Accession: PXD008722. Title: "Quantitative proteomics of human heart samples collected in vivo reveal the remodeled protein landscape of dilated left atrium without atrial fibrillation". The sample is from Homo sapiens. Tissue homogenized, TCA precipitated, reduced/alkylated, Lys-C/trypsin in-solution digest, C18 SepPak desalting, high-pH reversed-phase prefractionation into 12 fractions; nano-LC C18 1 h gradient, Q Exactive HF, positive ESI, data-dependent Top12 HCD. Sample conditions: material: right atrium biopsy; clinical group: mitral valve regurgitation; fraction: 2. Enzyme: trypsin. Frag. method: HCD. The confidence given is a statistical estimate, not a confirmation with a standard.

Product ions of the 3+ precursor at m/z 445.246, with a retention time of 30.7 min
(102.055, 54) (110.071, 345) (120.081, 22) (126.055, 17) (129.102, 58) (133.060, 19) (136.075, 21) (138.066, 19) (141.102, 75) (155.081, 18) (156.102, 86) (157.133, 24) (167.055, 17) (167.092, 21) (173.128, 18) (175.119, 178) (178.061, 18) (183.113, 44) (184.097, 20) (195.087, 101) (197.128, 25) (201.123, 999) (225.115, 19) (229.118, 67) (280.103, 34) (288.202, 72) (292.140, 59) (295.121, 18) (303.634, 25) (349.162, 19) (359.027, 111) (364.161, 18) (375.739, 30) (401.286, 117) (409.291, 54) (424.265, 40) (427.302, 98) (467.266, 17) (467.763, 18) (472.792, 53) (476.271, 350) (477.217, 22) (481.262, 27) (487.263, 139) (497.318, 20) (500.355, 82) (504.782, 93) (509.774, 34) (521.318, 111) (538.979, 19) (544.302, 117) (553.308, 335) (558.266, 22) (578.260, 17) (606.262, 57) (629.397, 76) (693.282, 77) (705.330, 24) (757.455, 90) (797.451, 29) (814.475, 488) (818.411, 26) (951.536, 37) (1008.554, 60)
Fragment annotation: 175.119 is y(1) +R, 288.202 is y(2) +I, 401.286 is y(3) +L, 500.355 is y(4) +V, 629.397 is y(5) +E, 757.455 is y(6) +Q, 814.475 is y(7) +G, 951.536 is y(8) +H, 476.271 is y(8)^2, 1008.554 is y(9) +G, 504.782 is y(9)^2, 553.308 is y(10)^2 +P, 229.118 is b(2) +DI, 705.330 is b(7), 797.451 is y(7)-NH3, 467.266 is y(8)-H2O^2, 467.763 is y(8)-NH3^2, 544.302 is y(10)-H2O^2, 201.123 is a(2), 155.081 is int PG, 167.092 is int GH-CO, 195.087 is int GH, 292.140 is int PGH, 349.162 is int PGHG, 477.217 is int PGHGQ, 606.262 is int PGHGQE, 102.055 is Imm-E, 110.071 is Imm-H
Rank 1: DIPGHGQEVLIR
Confidence: firm
Could also be: none close
Mods: none | Monoisotopic mass: 1332.7150 Da | Share of listed intensity explained: 73% | Bonds covered: 10 of 11 | Protein match: Myoglobin (MB, P02144) | Residues: 21-32 | Protein's organism: Homo sapiens | Precursor neutral mass: 1332.716 Da